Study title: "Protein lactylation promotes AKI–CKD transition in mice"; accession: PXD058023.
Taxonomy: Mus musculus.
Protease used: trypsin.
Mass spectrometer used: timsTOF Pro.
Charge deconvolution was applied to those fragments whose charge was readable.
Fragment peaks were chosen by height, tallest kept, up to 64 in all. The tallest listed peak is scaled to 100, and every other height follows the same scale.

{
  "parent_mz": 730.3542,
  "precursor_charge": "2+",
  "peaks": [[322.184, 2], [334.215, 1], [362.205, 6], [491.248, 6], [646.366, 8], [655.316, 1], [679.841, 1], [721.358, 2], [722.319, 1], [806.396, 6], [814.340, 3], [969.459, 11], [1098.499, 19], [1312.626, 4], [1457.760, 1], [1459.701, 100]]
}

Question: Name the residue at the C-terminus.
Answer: Arginine, symbol R.

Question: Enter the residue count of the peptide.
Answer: 10 residues in total.

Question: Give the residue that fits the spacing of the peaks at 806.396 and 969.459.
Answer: The gap comes to 163.063. The residue that fits is tyrosine (Y), residue mass 163.063.

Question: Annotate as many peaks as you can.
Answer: y2 (322.184), y5 (646.366), y6 (806.396), y7 (969.459), y8 (1098.499), y9 (1312.626), b2 (362.205), b3 (491.248), b5 (814.340), a2 (334.215), parent (1459.701)

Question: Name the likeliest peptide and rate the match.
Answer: FK(+86.04)EYC(+57.02)PQVFR
Match probability: 90%

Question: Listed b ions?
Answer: b2, b3 and b5.